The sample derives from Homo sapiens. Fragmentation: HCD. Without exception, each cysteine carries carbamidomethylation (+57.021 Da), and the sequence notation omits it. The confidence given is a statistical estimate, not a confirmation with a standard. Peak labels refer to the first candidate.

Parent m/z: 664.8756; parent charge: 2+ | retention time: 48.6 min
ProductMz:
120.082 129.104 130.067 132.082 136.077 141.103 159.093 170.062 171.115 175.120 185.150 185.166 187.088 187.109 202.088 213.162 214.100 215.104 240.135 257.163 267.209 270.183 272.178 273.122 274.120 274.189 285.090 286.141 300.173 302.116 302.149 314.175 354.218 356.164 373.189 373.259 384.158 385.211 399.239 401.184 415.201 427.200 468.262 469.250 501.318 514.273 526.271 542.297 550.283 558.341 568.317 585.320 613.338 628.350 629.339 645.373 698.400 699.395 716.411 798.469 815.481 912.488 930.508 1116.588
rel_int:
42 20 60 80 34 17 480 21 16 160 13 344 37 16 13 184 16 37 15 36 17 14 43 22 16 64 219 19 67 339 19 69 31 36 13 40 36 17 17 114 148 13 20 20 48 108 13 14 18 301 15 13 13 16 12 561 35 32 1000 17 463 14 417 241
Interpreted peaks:
- y1 +R, 175.12
- y2 +V, 274.19
- y3 +V, 373.26
- y4 +Q, 501.32
- y5 +G, 558.34
- y6 +S, 645.37
- y7 +A, 716.41
- y8 +V, 815.48
- y9 +D, 930.51
- y10 +W, 1116.59
- b2 +VL, 213.16
- b3 +W, 399.24
- b4 +D, 514.27
- b5 +V, 613.34
- y2-NH3, 257.16
- y6-NH3, 628.35
- y7-H2O, 698.40
- y10-NH3++, 550.28
- a2, 185.17
- internal VA, 171.12
- internal DV-CO, 187.11
- internal DV, 215.10
- internal LW-CO, 272.18
- internal SGQ, 273.12
- internal WD-CO, 274.12
- internal DVA, 286.14
- internal LW, 300.17
- internal WD, 302.12
- internal WDV, 401.18
- internal LWD, 415.20
- imm(W), 159.09
Putative IDs:
  VLWDVASGQVVR (confident)
Modified residues: none
Formula: C60H97N17O17
Theoretical neutral mass: 1327.7248 Da
Protein match: WD repeat domain-containing protein 83 (WDR83, Q9BRX9)
Species: Homo sapiens
Stretches of unproven order: V1-L2